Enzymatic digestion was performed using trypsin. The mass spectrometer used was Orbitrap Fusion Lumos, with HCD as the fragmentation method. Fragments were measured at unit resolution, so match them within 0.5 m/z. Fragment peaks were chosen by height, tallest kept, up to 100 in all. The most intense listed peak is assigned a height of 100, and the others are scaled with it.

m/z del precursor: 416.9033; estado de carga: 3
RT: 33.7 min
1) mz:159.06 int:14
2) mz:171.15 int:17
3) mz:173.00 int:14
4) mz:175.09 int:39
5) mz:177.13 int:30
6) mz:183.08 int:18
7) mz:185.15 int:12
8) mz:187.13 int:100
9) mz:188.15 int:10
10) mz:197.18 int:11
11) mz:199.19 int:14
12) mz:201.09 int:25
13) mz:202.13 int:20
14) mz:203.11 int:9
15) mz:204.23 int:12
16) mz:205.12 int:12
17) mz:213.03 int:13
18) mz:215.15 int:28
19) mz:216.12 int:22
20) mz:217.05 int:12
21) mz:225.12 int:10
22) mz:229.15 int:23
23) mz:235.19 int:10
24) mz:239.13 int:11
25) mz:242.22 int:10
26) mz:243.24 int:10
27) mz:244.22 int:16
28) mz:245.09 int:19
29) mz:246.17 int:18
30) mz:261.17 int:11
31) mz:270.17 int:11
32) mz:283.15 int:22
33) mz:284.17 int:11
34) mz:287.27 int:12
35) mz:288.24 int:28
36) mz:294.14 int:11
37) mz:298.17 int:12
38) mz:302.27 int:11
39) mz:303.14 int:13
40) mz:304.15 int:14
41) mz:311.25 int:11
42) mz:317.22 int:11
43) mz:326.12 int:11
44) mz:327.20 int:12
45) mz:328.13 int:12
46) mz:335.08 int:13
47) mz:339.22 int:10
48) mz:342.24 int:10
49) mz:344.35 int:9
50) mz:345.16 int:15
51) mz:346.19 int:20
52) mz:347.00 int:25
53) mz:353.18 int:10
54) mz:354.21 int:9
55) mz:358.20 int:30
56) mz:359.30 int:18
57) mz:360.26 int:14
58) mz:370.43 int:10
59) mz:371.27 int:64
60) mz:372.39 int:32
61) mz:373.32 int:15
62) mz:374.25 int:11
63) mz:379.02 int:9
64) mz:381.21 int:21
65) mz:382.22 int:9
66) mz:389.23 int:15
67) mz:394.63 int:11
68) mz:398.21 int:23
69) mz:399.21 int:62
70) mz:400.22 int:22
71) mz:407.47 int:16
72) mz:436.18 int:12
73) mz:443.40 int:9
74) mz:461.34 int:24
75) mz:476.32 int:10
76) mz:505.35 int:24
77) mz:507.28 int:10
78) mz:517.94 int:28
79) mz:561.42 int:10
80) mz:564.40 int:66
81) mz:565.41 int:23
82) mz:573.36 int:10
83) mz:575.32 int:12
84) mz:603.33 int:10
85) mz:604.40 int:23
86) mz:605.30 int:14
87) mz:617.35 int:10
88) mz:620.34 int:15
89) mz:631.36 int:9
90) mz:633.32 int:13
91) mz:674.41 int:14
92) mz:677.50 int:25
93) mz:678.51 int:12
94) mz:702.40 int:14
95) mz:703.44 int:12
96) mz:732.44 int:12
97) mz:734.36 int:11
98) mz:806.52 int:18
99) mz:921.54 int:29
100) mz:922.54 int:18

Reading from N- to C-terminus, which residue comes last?
K, that is, lysine.

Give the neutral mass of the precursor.
By the relation M = (m/z − 1.00728) × 3, M is 1247.688 Da.

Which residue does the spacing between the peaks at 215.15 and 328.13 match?
For a gap of 112.98, the match is leucine or isoleucine (L/I), with residue mass 113.08.

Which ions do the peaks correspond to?
187.13 is a2, 215.15 is b2, 303.14 is y2, 328.13 is b3, 339.22 is y6(2+), 443.40 is b4, 461.34 is y8(2+), 507.28 is y4, 517.94 is y9(2+), 564.40 is y5, 565.41 is y5 isotope, 677.50 is y6, 678.51 is y6 isotope, 806.52 is y7, 921.54 is y8, 922.54 is y8 isotope

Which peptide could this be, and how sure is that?
TIIDEIGGFRK (confidence 0.99)